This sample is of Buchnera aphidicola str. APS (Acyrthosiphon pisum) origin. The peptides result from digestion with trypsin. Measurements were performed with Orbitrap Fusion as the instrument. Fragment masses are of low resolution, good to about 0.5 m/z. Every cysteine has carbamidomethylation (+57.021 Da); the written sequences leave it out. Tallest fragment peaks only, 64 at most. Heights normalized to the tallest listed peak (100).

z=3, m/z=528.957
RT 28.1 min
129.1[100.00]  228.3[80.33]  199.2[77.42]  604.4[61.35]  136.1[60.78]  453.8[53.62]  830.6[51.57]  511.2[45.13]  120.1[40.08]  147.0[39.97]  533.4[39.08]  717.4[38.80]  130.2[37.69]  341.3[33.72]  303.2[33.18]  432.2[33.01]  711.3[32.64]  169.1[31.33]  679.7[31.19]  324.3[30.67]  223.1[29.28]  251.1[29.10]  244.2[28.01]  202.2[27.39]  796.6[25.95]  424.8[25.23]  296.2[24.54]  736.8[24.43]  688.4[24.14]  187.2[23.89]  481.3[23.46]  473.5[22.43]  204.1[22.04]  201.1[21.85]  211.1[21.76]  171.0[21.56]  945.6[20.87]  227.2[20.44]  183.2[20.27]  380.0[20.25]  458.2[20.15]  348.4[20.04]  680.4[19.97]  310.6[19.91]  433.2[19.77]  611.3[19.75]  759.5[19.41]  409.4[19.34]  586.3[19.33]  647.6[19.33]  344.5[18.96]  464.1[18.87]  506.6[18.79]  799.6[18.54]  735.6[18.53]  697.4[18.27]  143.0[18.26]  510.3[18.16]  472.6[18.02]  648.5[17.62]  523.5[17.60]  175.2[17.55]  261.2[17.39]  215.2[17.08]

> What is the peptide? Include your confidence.
* LLHLM(+15.99)IHSLYSNK, 99%

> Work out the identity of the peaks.
* 147.0 = y1 +K
* 261.2 = y2 +N
* 511.2 = y4 +YS
* 711.3 = y6 +SL
* 424.8 = y7 2+ +H
* 611.3 = y10 2+ +LM(+15.99)I
* 679.7 = y11 2+ +H
* 453.8 = y11 3+
* 736.8 = y12 2+ +L
* 227.2 = b2 +LL
* 129.1 = y1-H2O
* 244.2 = y2-NH3
* 199.2 = a2
* 481.3 = y8 2+ or b8 2+
* 136.1 = Imm-Y

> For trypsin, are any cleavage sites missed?
None present.

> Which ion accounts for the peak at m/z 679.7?
m/z 679.7 is labelled y11 2+, which refers to the last 11 residues (HLMIHSLYSNK), charge 2+.